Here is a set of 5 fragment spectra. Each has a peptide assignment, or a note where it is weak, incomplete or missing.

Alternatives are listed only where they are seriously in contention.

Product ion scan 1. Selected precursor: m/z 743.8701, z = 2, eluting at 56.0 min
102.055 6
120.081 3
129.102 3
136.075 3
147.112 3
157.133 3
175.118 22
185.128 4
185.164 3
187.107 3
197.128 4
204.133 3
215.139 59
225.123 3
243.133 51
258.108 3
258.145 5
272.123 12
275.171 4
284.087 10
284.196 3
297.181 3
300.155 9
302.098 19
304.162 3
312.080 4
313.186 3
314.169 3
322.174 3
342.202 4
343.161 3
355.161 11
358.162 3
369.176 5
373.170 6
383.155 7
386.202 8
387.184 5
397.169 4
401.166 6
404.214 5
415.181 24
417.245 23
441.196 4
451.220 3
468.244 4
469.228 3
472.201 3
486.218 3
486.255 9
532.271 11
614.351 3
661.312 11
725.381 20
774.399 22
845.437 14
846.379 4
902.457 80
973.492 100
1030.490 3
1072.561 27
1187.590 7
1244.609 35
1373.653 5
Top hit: LQ(deam)GDVAGALEDLER [99%]
Explained intensity: 78%
Fragment assignments:
y1 +R: 175.118
y2 +E: 304.162
y3 +L: 417.245
y4 +D: 532.271
y5 +E: 661.312
y6 +L: 774.399
y7 +A: 845.437
y8 +G: 902.457
y9 +A: 973.492
y10 +V: 1072.561
y11 +D: 1187.590
y12 +G: 1244.609
y13 +Q(deam): 1373.653
b2 +LQ(deam): 243.133
b3 +G: 300.155
b4 +D: 415.181
b2-H2O: 225.123
b4-H2O: 397.169
a2: 215.139
a4: 387.184
int(AL-CO): 157.133
int(AL): 185.128
int(GDV): 272.123
int(Q(deam)GD): 302.098
int(AGAL): 313.186
int(ALE): 314.169
int(GDVA): 343.161
int(LED): 358.162
int(Q(deam)GDV): 401.166
imm E: 102.055

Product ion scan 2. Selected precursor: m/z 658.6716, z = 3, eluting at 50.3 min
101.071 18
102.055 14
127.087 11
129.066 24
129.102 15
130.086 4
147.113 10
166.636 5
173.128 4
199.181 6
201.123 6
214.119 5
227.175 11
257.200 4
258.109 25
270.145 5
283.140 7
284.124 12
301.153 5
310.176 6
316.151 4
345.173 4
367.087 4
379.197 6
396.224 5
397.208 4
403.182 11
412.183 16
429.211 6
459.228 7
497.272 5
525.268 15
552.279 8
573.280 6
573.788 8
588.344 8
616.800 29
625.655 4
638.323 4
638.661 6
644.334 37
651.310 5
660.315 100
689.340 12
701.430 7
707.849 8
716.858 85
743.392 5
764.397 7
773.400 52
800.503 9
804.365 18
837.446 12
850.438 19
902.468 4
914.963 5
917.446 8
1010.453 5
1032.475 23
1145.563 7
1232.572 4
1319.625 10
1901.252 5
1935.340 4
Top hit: GAEK(carb)LLSSLDIDHNQYK [65%]; alternatively (carb)-GAEKLLSSLDIDHNQYK [30%]
These differ only in where the modification sits.
Fragment assignments (top candidate):
y1 +K: 147.113
y2 +Y: 310.176
y4 +NQ: 552.279
y5 +H: 689.340
y5++: 345.173
y6 +D: 804.365
y7 +I: 917.446
y7++: 459.228
y8 +D: 1032.475
y9 +L: 1145.563
y9++: 573.280
y10++ +S: 616.800
y11 +S: 1319.625
y11++: 660.315
y12++ +L: 716.858
y13++ +L: 773.400
b2 +GA: 129.066
b3 +E: 258.109
b4 +K(carb): 429.211
y1-H2O: 129.102
y1-NH3: 130.086
y11-H2O++: 651.310
y12-H2O++: 707.849
y13-H2O++: 764.397
y14-NH3++: 850.438
y15-NH3++: 914.963
b4-NH3: 412.183
b5-NH3: 525.268
a2: 101.071
int(LS-CO): 173.128
int(LL-CO): 199.181
int(LS): 201.123
int(LL): 227.175
int(EK(carb)-H2O): 283.140
int(EK(carb)): 301.153
int(SLD): 316.151
int(SSLD): 403.182
imm E: 102.055

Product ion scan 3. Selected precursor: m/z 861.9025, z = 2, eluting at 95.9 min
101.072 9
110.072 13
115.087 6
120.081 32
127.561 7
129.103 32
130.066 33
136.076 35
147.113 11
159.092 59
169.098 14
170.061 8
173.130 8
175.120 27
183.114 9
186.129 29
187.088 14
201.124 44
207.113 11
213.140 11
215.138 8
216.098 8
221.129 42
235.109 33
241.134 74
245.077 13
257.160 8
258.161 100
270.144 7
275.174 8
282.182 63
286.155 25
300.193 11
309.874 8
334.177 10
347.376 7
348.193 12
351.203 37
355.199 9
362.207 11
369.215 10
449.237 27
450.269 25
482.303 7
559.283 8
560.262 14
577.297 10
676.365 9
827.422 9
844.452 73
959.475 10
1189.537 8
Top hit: WVTFDDDPAVQSSQK [99%]
Explained intensity: 43%
Fragment assignments:
y1 +K: 147.113
y2 +Q: 275.174
y3 +S: 362.207
y4 +S: 449.237
y5 +Q: 577.297
y6 +V: 676.365
y8 +PA: 844.452
y9 +D: 959.475
y11 +DD: 1189.537
b2 +WV: 286.155
y1-H2O: 129.103
y2-H2O: 257.160
y5-H2O: 559.283
y5-NH3: 560.262
y8-NH3: 827.422
a2: 258.161
int(VTF): 348.193
imm Q: 101.072
imm F: 120.081
imm W: 159.092

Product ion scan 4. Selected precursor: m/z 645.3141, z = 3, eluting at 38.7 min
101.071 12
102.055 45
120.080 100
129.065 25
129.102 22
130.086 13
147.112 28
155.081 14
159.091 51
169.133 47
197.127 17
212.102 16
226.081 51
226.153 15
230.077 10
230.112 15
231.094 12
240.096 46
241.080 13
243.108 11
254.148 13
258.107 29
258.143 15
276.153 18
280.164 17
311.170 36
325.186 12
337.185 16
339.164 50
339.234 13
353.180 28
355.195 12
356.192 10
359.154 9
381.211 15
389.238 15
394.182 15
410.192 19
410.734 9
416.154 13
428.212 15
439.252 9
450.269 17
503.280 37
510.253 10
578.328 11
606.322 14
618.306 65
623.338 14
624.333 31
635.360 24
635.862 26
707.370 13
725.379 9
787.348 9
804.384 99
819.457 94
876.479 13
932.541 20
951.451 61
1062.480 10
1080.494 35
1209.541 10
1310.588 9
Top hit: EQLGPVTQ(deam)EFWDNLEK [75%]; alternatively EQLGPVTQEFWDNLEK at M+1 [25%]
Deamidation and a 13C precursor both add about 1 Da.
Fragment assignments (top candidate):
y1 +K: 147.112
y2 +E: 276.153
y3 +L: 389.238
y4 +N: 503.280
y5 +D: 618.306
y6 +W: 804.384
y7 +F: 951.451
y8 +E: 1080.494
y9 +Q(deam): 1209.541
y10 +T: 1310.588
b2 +EQ: 258.107
b4 +LG: 428.212
b6 +PV: 624.333
b7 +T: 725.379
y1-H2O: 129.102
y1-NH3: 130.086
y2-H2O: 258.143
y6-NH3++: 394.182
y8-H2O: 1062.480
b2-H2O: 240.096
b2-NH3: 241.080
b3-H2O: 353.180
b6-H2O: 606.322
b7-H2O: 707.370
a1: 102.055
a2: 230.112
int(GP): 155.081
int(PV-CO): 169.133
int(PV): 197.127
int(DN): 230.077
int(TQ(deam)): 231.094
int(GPV): 254.148
int(GPVT): 355.195
int(WDN): 416.154
imm Q: 101.071
imm F: 120.080
imm W: 159.091

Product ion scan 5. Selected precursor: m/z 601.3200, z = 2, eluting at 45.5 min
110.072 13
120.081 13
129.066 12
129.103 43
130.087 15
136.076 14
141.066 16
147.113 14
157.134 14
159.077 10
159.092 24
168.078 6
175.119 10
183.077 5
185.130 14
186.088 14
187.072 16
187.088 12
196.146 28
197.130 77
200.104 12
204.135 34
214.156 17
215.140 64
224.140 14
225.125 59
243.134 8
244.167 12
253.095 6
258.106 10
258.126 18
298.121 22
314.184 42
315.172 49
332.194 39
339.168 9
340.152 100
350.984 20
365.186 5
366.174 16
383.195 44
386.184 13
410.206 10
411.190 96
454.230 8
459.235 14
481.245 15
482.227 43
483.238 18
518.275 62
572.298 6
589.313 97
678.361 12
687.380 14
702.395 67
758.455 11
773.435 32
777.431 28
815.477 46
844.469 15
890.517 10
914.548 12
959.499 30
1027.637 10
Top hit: QLDAAIAWQGK at M+1 [90%]
Explained intensity: 59%
Fragment assignments:
y1 +K: 147.113
y2 +G: 204.135
y3 +Q: 332.194
y4 +W: 518.275
y5 +A: 589.313
y6 +I: 702.395
y7 +A: 773.435
y8 +A: 844.469
y9 +D: 959.499
y1-H2O: 129.103
y1-NH3: 130.087
y3-H2O: 314.184
b2-H2O: 224.140
b2-NH3: 225.125
b3-H2O: 339.168
b3-NH3: 340.152
b4-H2O: 410.206
b4-NH3: 411.190
b5-H2O: 481.245
b5-NH3: 482.227
a2: 214.156
int(AI-CO): 157.134
int(DA-CO): 159.077
int(AI): 185.130
int(QG): 186.088
int(DA): 187.072
int(AW): 258.126
int(AWQ): 386.184
imm W: 159.092

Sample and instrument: The sample was taken from Homo sapiens. The protein sample was treated with trypsin for digestion. Fragmentation = HCD.